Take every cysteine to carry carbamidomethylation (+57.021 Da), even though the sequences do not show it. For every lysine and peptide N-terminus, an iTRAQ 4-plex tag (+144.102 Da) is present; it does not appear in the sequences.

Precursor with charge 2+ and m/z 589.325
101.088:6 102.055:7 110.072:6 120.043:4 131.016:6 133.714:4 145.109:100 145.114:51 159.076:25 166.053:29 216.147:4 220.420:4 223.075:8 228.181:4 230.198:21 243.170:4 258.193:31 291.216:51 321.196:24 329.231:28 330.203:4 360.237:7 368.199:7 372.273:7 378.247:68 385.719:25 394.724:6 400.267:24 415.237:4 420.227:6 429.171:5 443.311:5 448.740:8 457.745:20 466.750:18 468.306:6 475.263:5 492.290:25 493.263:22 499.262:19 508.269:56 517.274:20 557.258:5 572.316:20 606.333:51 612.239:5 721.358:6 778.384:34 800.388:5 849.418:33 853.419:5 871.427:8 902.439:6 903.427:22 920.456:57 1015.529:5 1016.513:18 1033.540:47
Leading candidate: LAAGDNNSK
How sure: 0.99
Close rivals: nothing close
PTMs: only the fixed ones | Formula: C43[13C]6H84N14[15N]2O17 | Calculated monoisotopic mass: 1176.6342 Da | Share of listed intensity explained: 54% | Bond coverage: 8 of 8
Ion assignments: intact tag 145.109 | a1 230.198 | b1 258.193 | y1 291.216 | b2 329.231 | y2-H2O 360.237 | a3 372.273 | y2 378.247 | b3 400.267 | y3-NH3 475.263 | y3 492.290 | b5 572.316 | y4 606.333 | y5 721.358 | y6 778.384 | y7 849.418 | y8-H2O 902.439 | y8-NH3 903.427 | y8 920.456

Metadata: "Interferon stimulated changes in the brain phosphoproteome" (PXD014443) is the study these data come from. The biological source of the sample is Mus musculus. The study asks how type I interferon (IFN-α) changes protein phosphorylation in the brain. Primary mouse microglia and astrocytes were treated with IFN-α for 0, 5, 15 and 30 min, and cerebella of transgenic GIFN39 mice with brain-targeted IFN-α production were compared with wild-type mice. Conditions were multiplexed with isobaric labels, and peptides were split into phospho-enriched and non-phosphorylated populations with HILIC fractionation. Urea/thiourea lysis, reduction/alkylation, trypsin digestion, 4-plex iTRAQ labelling, phosphopeptide enrichment into single, multi and non-phosphorylated pools, offline HILIC fractionation (10 fractions), DDA on Q Exactive Plus. Recorded for this sample: material: primary astrocytes; extract: singly phosphorylated peptides; fraction: 2. Digest: trypsin.